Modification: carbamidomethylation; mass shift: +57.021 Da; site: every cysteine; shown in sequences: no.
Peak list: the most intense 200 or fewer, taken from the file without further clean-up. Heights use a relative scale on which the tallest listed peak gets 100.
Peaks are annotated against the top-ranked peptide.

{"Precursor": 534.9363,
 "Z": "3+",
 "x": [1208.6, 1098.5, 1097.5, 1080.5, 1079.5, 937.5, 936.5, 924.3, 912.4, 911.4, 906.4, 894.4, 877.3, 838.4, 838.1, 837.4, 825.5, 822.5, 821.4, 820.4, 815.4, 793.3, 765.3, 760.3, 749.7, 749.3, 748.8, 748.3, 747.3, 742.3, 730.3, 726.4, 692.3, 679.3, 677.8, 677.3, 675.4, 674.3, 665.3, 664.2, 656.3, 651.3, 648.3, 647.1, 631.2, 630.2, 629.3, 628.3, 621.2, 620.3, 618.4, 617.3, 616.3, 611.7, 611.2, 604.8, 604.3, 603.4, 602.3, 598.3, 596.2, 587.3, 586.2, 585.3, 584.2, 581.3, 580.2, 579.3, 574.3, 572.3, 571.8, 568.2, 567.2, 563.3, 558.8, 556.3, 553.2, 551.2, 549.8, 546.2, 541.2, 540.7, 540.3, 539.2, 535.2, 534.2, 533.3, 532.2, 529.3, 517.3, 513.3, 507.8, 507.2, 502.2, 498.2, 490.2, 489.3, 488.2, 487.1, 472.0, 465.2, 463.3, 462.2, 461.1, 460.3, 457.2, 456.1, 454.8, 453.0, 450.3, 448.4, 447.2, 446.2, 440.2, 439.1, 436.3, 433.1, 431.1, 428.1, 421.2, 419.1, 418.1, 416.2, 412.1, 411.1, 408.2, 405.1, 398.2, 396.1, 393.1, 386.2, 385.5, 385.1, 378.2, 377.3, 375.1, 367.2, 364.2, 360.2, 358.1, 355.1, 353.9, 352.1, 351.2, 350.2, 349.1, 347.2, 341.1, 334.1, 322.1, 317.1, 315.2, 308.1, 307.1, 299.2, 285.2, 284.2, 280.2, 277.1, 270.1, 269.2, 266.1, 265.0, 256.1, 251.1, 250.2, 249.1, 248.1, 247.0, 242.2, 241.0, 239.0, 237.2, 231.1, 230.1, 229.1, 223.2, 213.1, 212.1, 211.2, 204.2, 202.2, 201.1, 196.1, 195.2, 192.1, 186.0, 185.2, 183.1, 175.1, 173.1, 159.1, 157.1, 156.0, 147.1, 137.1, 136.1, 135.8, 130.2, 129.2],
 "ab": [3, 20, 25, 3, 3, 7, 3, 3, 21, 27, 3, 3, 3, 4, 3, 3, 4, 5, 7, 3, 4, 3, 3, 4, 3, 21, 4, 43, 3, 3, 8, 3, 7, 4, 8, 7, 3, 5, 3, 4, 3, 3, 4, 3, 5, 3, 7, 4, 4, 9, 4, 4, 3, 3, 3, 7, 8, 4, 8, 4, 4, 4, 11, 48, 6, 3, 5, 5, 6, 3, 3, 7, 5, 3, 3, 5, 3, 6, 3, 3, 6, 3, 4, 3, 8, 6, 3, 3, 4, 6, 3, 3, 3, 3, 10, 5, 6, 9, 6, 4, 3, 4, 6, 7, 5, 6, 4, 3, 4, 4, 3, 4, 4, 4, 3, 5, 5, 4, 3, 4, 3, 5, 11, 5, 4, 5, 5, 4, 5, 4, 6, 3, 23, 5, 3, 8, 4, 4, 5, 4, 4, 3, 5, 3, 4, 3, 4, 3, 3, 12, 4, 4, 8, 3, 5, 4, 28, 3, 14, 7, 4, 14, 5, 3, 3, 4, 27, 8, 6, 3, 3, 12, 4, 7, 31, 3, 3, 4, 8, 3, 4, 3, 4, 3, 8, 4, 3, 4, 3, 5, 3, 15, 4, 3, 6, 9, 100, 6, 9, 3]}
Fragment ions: [(147.1, "y1 +K"), (284.2, "y2 +H"), (385.1, "y3 +T"), (498.2, "y4 +I"), (585.3, "y5 +S"), (748.3, "y6 +Y"), (911.4, "y7 +Y"), (1097.5, "y8 +W"), (277.1, "b2 +LY"), (378.2, "b3 +T"), (692.3, "b5 +QW"), (266.1, "y2-H2O"), (488.2, "b4-H2O"), (249.1, "a2"), (136.1, "Imm-Y"), (159.1, "Imm-W"), (586.2, "y5 isotope"), (1098.5, "y8 isotope")]
Candidate peptides: {"LYTQWYYSITHK": "99%"}
Modified residues: none | Molecular formula: C78H107N17O20 | Precursor error: -0.5 ppm | Matched intensity: 33% | Protein's organism: Trichodesmium erythraeum

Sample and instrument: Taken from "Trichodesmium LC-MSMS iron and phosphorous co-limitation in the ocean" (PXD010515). Derived from Trichodesmium erythraeum IMS101. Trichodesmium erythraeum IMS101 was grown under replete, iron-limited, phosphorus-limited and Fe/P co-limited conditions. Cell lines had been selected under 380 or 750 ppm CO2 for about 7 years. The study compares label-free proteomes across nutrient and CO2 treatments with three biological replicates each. Conditions of this sample: strain: IMS101. The proteins underwent trypsin digestion. The peptides were measured on Orbitrap Fusion. Fragment m/z values are accurate only to about 0.5.